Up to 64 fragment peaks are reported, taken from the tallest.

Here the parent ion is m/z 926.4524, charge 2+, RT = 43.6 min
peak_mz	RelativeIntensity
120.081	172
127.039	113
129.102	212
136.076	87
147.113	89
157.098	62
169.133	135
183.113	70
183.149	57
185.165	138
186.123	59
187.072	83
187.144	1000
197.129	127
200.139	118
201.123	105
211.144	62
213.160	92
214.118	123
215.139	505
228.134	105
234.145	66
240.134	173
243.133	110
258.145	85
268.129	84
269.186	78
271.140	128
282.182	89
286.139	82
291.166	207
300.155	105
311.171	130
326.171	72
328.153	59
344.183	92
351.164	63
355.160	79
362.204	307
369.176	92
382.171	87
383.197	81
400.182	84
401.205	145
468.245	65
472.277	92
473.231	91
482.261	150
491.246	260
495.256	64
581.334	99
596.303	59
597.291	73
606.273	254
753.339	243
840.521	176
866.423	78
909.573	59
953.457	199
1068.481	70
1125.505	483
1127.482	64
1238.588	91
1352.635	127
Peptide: TLEGVNIGDSLFDEAGSK
Match confidence: 0.99
Next best: none close
Mods: none; Calculated mass: 1850.8898 Da; Matched intensity: 75%; Bond coverage: 16 of 17; Neutral mass: 1850.890 Da
What each peak is: {"imm(F)": 120.08, "y1-H2O": 129.10, "y1": 147.11, "internal GV": 157.10, "internal SL-H2O": 183.11, "internal VN-CO": 186.12, "internal EG": 187.07, "a2": 187.14, "b2-H2O": 197.13, "internal NI-CO": 200.14, "internal SL": 201.12, "internal VN": 214.12, "b2": 215.14, "internal NI": 228.13, "y2": 234.15, "internal LE": 243.13, "internal EGV-H2O": 268.13, "internal GVN": 271.14, "internal EGV": 286.14, "y3": 291.17, "internal LEG": 300.16, "b3-H2O": 326.17, "b3": 344.18, "y4": 362.20, "b4-H2O": 383.20, "internal EGVN": 400.18, "b4": 401.21, "y5-H2O": 473.23, "b5-H2O": 482.26, "y5": 491.25, "b6-H2O": 596.30, "b6-NH3": 597.29, "y6": 606.27, "y7": 753.34, "y8": 866.42, "y9": 953.46, "y10": 1068.48, "y11": 1125.51, "y12": 1238.59, "y13": 1352.64}

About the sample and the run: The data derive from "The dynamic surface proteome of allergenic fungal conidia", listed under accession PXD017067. The sample: organism: Alternaria alternata; material: resting conidia. Protein digestion was performed with trypsin. The instrument was Q Exactive.